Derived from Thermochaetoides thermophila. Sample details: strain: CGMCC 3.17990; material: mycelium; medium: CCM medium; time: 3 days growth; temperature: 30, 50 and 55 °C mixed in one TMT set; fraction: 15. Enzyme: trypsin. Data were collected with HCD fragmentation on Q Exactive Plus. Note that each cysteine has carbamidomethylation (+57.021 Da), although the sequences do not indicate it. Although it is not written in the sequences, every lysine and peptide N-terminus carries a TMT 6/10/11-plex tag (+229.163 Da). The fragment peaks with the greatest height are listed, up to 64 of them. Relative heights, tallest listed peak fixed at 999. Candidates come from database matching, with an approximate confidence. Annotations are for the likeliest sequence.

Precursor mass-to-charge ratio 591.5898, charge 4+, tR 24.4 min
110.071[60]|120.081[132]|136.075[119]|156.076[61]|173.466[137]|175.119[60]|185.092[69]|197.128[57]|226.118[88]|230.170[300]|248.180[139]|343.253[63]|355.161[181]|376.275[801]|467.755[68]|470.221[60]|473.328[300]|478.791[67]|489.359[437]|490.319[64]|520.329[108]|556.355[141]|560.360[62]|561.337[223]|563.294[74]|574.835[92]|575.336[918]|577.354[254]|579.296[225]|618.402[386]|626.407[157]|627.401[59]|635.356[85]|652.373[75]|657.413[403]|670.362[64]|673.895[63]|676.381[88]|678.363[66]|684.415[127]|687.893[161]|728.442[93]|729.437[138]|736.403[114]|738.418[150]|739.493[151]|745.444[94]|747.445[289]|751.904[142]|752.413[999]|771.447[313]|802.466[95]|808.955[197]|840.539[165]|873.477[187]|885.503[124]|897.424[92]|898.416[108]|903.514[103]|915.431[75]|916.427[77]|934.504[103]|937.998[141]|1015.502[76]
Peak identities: [(376.275, "y1"), (489.359, "y2"), (618.402, "y3"), (747.445, "y4"), (579.296, "b3"), (678.363, "b4"), (575.336, "b6²⁺"), (652.373, "b8²⁺"), (687.893, "b9²⁺"), (752.413, "b10²⁺"), (808.955, "b11²⁺"), (873.477, "b12²⁺"), (937.998, "b13²⁺"), (729.437, "y4-H2O"), (226.118, "internal PGA"), (355.161, "internal PGAE"), (120.081, "immonium F"), (230.170, "cleaved tag")]
Candidate: SFDVNKPGAEIEELK
Confidence: 0.99
Modified residues: only the fixed ones
Precursor mass error: -2.2 ppm
Share of listed intensity explained: 51%
Bond coverage: 10 of 14
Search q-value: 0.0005
Protein match: Eukaryotic translation initiation factor 2 subunit gamma (CTHT_0054370, G0SBQ1)
Location: 306-320
Taxon: Chaetomium thermophilum